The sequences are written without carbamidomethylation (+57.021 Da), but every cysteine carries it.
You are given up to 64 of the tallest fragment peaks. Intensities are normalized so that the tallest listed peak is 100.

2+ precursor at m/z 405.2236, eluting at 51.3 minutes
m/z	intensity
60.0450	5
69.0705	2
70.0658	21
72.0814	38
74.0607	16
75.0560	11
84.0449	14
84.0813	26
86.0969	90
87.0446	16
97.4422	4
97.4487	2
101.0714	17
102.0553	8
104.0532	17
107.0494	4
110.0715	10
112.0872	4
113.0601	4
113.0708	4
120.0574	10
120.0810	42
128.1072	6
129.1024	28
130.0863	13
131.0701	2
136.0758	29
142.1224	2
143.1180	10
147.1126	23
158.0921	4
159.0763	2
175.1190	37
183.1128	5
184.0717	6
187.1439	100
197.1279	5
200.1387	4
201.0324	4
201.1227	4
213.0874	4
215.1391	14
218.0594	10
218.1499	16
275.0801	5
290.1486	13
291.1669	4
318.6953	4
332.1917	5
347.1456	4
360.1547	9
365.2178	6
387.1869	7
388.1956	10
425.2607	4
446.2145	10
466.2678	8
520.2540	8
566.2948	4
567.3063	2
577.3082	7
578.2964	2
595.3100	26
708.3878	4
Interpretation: TIETFAK
Assignment confidence: confident, 99%
Chemical formula: C37H60N8O12; Monoisotopic mass: 808.4331 Da; Precursor mass error: -0.5 ppm; Bond coverage: 6 of 6; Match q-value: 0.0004; Organism: Mus musculus; Observed mass: 808.433 Da
Assigned peaks: a2 at 187.1439; L/I immonium at 86.0969; F immonium at 120.0810; y1-H2O at 129.1024; K-NH3 immonium at 84.0813; y5 at 595.3100; y1 at 147.1126; a1 at 74.0607; y2 at 218.1499; b2 at 215.1391; E-H2O immonium at 84.0449; y1-NH3 at 130.0863; E immonium at 102.0553; y4 at 466.2678; y3 at 365.2178; b2-H2O at 197.1279; y2-NH3 at 201.1227; y2-H2O at 200.1387; y6 at 708.3878

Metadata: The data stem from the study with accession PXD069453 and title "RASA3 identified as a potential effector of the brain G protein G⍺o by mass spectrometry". The sample under study is from Mus musculus. Conditions of this sample: material: whole brain lysate immunoprecipitate; treatment: anti-Gαo IP, GDP; dose: 100 µM nucleotide; extract: gel plug in-gel tryptic digest. The proteins were cleaved with trypsin. Spectra from Q Exactive Plus, fragmentation method HCD.